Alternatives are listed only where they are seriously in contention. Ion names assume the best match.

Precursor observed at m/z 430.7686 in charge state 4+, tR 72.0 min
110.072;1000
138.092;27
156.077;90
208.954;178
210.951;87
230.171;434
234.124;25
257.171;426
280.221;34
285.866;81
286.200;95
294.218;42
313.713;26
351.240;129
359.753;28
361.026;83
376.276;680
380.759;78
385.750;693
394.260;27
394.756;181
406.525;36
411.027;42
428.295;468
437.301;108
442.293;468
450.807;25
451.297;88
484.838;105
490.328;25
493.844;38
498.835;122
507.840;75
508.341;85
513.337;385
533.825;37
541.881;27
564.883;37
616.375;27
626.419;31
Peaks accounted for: 110.072 -> imm. H, 230.171 -> intact tag, 257.171 -> y2^2, 294.218 -> b1^2, 313.713 -> y3^2, 351.240 -> b2^2, 376.276 -> y1, 385.750 -> b3-H3PO4^2, 442.293 -> b4-H3PO4^2, 498.835 -> b5-H3PO4^2, 513.337 -> y2, 626.419 -> y3
Call: (+229.16)-K(+229.16)NS(+79.97)ILLHK(+229.16) (confidence 0.99)
Modifications: a TMT 6/10/11-plex tag on the N-terminus, a TMT 6/10/11-plex tag on K1, phosphorylation on S3 and a TMT 6/10/11-plex tag on K8 | Formula: C67[13C]12H138N16[15N]3O20P | Precursor error: +2.1 ppm | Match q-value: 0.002 | Stretches of unproven order: S3-L5

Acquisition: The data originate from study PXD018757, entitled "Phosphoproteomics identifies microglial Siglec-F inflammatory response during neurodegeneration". Sample origin: Mus musculus. enzyme=trypsin. Fragment ions were generated by HCD.